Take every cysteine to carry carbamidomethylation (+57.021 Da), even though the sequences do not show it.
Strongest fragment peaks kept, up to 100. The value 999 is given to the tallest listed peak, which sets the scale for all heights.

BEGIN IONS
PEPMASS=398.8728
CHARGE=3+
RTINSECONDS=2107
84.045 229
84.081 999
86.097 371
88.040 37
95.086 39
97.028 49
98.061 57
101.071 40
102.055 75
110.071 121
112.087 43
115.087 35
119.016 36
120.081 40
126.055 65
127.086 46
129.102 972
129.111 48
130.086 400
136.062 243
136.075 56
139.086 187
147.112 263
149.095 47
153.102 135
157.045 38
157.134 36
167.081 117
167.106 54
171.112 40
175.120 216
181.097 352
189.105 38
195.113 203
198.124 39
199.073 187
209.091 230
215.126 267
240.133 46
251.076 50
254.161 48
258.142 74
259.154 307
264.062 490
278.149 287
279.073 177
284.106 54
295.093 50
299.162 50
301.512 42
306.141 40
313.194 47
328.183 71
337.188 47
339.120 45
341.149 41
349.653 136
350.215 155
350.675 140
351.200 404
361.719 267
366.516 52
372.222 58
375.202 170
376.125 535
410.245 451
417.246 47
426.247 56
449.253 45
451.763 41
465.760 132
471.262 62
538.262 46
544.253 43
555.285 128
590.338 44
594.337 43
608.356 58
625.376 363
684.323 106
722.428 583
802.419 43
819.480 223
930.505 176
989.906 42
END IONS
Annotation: Q-NH3 immonium 84.045; K-NH3 immonium 84.081; Q immonium 101.071; R-NH3 immonium 112.087; y1-H2O 129.102; y1-NH3 130.086; y1 147.112; b2 195.113; y2-NH3 258.142; b3-H3PO4 278.149; y5^2 313.194; y6^2 361.719; y3 372.222; b4-H3PO4 375.202; b3 376.125; y7^2 410.245; y8-H3PO4^2 451.763; y5-NH3 608.356; y5 625.376; y6 722.428; y7 819.480
Best match: PPT(ph)PPPRPQK
Estimated confidence: very high
Mods: phosphorylation on T3
Elemental formula: C51H84N15O16P
Precursor error: +0.6 ppm
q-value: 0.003
Peptide ends: one end was not made by the enzyme
Stretches of unproven order: P6-R7, P8-Q9

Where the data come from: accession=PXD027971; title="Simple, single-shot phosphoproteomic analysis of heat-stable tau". The study covers Macaca mulatta and Rattus norvegicus. The study develops an antibody-free, single-shot LC-MS/MS method to profile phosphorylation across the whole heat-stable tau protein, first in young versus aged rat frontal cortex and then in rhesus macaque prefrontal cortex. Macaques of different ages, young (<18 years) and aged (>18 years), including an aged animal with known low tau phosphorylation, were analysed. Each sample was run as total lysate and after TiO2 phosphopeptide enrichment, using either DTT or TCEP reduction. Experimental condition: material: dorsolateral prefrontal cortex; time: 25.3 years of age; age group: aged; extract: heat-stable fraction, TiO2 phosphopeptide enrichment. Protein digestion was performed with trypsin. Note that the instrument was Q Exactive.